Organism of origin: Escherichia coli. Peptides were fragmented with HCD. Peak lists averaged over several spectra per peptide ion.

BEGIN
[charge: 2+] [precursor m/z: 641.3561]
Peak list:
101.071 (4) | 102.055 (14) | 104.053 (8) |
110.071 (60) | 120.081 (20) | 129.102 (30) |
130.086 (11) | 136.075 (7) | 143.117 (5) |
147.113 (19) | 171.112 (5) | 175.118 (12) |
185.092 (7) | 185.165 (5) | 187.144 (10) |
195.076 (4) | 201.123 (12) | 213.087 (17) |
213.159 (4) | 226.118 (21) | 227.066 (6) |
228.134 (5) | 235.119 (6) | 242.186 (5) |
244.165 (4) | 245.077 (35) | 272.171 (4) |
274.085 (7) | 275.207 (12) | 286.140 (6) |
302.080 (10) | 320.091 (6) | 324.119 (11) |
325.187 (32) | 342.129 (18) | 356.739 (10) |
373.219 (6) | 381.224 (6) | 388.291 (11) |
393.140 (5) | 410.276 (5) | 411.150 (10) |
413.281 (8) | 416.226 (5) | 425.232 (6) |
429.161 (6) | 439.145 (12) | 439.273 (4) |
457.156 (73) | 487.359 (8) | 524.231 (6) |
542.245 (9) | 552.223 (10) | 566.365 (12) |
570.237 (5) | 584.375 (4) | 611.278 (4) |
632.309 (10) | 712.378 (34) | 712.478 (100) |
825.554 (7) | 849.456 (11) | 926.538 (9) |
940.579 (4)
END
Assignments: 457.156: b4; 245.077: int ED; 325.187: int PQV; 129.102: y1-H2O; 226.118: int PQ; 147.113: y1; 342.129: b3; 213.087: b2; 102.055: immonium E; 439.145: b4-H2O; 275.207: y2; 566.365: int PQVLK; 130.086: y1-NH3; 324.119: b3-H2O; 388.291: y3; 356.739: y6++; 542.245: a5; 487.359: y4; 413.281: y7++; 185.092: a2; 825.554: y7; 227.066: int ED-H2O; 429.161: a4; 570.237: b5; 185.165: int VL-CO; 242.186: int LK; 228.134: int QV; 940.579: y8; 213.159: int VL; 195.076: b2-H2O; 101.071: immonium Q
Sequence: Q[-17.0265]TEDIPQVLKK
Confidence in the match: 99%
Also possible: none found
Modified residues: cyclisation to pyroglutamate on Q1 | Molecular formula: C57H96N14O19 | Matched intensity: 51% | Organism: Escherichia coli